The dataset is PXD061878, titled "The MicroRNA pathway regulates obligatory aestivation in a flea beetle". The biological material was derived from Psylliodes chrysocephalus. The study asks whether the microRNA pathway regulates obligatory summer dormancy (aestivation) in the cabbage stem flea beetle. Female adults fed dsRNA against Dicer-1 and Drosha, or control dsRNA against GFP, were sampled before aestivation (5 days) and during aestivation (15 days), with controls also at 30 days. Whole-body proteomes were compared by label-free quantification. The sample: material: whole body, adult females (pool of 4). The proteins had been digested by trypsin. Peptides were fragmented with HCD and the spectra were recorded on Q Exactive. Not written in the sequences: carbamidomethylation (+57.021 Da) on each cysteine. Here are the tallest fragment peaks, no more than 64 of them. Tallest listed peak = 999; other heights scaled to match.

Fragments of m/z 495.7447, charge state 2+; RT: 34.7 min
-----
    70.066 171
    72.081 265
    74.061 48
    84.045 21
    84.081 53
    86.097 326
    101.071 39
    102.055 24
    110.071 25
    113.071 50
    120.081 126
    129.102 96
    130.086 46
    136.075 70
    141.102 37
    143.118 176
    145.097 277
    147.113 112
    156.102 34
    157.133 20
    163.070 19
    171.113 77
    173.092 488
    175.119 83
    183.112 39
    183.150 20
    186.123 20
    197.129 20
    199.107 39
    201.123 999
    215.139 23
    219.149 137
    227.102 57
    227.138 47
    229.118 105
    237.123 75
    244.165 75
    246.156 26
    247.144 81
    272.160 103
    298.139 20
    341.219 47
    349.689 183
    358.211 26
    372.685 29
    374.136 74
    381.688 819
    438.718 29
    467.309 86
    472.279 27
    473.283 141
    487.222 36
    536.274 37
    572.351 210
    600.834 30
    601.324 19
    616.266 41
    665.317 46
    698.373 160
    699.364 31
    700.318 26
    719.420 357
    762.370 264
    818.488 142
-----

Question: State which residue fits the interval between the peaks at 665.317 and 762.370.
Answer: Spacing 97.053 -> proline (P), residue mass 97.053.

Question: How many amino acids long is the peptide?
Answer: 8 amino acid residues.

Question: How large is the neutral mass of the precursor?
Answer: First m/z − 1.00728, then × 2: 989.475 Da.

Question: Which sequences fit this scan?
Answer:
1. DIPEM[Oxidation]IEK	probable

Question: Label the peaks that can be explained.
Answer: y1 = 147.113, y4 = 536.274, y5 = 665.317, y6 = 762.370, y6²⁺ = 381.688, b2 = 229.118, y1-H2O = 129.102, y1-NH3 = 130.086, y4-CH4SO = 472.279, y6-CH4SO = 698.373, y6-CH4SO²⁺ = 349.689, y6-H2O²⁺ = 372.685, a2 = 201.123, internal PE-CO = 199.107, internal PE = 227.102, internal PEM[Oxidation] = 374.136, internal IPEM[Oxidation] = 487.222, internal PEM[Oxidation]IE = 616.266, P immonium = 70.066, E-H2O immonium = 84.045, K-NH3 immonium = 84.081, L/I immonium = 86.097, E immonium = 102.055

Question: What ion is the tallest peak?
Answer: The annotation at m/z 201.123 is a2, which stands for the first 2 residues (DI), charge 1+, minus CO.

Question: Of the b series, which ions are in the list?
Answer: b2.

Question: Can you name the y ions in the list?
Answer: y1, y4, y5 and y6.

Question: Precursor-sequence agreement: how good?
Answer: The m/z should be 495.7443 in theory, so the error is +0.9 ppm.